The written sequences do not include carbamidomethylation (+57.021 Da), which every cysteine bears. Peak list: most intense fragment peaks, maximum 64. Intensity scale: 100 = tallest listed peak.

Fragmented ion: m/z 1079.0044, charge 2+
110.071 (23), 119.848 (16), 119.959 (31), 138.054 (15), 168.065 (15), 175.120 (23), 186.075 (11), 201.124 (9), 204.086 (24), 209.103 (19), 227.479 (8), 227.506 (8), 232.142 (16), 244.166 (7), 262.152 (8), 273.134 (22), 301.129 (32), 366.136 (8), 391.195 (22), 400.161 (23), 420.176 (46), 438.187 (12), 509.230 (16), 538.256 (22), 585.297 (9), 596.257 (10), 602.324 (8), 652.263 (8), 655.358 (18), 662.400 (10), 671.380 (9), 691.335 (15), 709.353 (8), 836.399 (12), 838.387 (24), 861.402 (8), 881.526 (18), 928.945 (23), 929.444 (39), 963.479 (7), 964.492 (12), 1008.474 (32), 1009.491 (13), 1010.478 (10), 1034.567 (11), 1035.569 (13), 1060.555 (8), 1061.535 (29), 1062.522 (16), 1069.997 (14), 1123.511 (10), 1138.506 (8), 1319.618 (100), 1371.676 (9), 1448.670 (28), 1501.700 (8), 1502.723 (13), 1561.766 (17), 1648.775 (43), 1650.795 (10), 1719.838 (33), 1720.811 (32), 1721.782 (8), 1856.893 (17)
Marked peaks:
1319.618	y12
420.176	b3-H2O
1648.775	y15
929.444	y17++ iso1
1719.838	y16
301.129	b2
1008.474	y9
1448.670	y13
838.387	b7
928.945	y17++
175.120	y1
110.071	H immonium
273.134	a2
391.195	y3
209.103	int. HA
1561.766	y14
1856.893	y17
509.230	b4
691.335	b6-H2O
1069.997	parent-H2O++
438.187	b3
596.257	b5
1123.511	y10
1010.478	y18++
201.124	int. SL
262.152	y2
861.402	y8
709.353	b6
Best match: HYHASLEPVDFVNAADESR
Confidence: 0.99
Mass error: +0.9 ppm; Explained intensity: 57%; Bond coverage: 13 of 18; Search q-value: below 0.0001; Observed mass: 2155.994 Da; Order not shown by the fragments: P8-V9, V12-D16

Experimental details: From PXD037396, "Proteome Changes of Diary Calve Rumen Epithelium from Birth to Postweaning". Sample source (organism): Bos taurus. The proteins underwent trypsin digestion. Tandem mass spectra were obtained on Q Exactive HF by means of HCD fragmentation.